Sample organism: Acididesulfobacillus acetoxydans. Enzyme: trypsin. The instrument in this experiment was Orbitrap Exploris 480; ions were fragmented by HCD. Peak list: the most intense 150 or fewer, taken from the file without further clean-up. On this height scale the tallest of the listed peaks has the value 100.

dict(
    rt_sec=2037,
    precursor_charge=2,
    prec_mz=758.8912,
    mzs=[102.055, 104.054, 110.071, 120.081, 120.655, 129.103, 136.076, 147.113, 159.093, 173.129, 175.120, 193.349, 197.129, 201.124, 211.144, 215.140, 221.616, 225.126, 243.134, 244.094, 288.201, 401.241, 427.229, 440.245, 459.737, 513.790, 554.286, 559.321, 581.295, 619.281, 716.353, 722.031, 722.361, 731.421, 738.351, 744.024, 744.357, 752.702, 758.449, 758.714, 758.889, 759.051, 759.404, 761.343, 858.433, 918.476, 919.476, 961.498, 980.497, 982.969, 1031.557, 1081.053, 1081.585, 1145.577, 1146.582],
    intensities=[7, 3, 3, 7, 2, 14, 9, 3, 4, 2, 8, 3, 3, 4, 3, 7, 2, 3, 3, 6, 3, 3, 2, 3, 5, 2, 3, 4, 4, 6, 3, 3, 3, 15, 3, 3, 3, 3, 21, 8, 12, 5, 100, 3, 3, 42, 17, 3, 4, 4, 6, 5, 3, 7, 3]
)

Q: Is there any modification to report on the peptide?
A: No, none.

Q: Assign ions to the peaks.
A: 175.12 y1 +R; 559.32 y5; 918.48 y8 +PFD; 459.74 y8(2+); 1031.56 y9 +L; 1145.58 y10 +N; 243.13 b2 +EL; 225.13 b2-18; 581.30 b5-18; 102.06 a1; 215.14 a2; 758.89 parent(2+); 211.14 internal LP; 244.09 internal EN; 120.08 immonium F; 919.48 y8 iso1; 1146.58 y10 iso1

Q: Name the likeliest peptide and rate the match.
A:
1. ELENLPFDLEAAR 99%